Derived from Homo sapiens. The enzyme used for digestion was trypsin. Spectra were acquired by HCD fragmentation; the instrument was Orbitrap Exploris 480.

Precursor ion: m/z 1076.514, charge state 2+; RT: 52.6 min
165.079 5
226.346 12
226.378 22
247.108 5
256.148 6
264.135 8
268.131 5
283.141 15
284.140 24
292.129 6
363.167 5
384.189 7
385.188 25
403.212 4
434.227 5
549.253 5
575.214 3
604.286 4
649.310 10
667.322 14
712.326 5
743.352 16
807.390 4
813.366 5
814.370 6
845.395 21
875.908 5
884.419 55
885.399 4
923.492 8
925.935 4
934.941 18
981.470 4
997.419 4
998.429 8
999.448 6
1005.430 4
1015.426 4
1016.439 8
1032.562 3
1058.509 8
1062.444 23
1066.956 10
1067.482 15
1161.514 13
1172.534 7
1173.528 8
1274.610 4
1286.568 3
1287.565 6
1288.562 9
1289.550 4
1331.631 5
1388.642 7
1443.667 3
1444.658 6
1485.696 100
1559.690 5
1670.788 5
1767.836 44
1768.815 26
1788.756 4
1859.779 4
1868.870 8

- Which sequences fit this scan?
  PWTPGQPGGLVGC[Carbamidomethyl]PGSGGSPMR (very high)

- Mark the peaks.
  y_3: 403.212
y_6: 604.286
y_9: 845.395
y_10: 1005.430
y_11: 1062.444
y_12: 1161.514
y_13: 1274.610
y_14: 1331.631
y_15: 1388.642
y_16: 1485.696
y_16^2: 743.352
y_17^2: 807.390
y_18: 1670.788
y_19: 1767.836
y_19^2: 884.419
y_20: 1868.870
y_20^2: 934.941
b_2: 284.140
b_3: 385.188
b_6: 667.322
y_19-17^2: 875.908
y_20-18^2: 925.935
b_6-18: 649.310
b_15-18: 1443.667
b_15-17: 1444.658
a_2: 256.148
internal PGQ: 283.141
internal TPGQ: 384.189

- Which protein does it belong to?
  Insulin receptor substrate 2 (IRS2, Q9Y4H2), residues 1219 to 1240.

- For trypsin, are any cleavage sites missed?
  The peptide contains none.